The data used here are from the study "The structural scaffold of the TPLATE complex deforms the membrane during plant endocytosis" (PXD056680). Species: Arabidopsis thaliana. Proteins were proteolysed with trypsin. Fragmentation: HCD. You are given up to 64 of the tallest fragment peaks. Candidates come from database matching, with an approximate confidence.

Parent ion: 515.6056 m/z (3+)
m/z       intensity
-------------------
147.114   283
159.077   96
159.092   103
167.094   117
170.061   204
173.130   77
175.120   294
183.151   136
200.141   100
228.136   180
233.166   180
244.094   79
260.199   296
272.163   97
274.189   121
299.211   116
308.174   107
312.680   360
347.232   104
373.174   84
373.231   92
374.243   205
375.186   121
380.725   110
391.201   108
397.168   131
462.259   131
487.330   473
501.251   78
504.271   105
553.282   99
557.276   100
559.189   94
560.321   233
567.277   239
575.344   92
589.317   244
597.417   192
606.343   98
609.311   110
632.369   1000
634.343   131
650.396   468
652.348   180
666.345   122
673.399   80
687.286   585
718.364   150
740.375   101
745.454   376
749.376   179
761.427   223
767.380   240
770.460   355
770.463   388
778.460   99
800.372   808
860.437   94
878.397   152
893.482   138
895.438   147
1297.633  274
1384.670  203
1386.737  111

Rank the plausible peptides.
KPAC(cam)DDIIGLDSLK
Reliability: near certain, 99%

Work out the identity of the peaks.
{"147.114": "y1", "260.199": "y2", "308.174": "y6-NH3^2", "347.232": "y3", "373.174": "internal GLDS", "373.231": "y7^2", "462.259": "y4", "559.189": "internal PAC(cam)DD", "575.344": "y5", "632.369": "y6", "687.286": "b6", "745.454": "y7", "800.372": "b7", "895.438": "b8-H2O"}

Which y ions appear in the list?
y1, y2, y3, y4, y5, y6 and y7.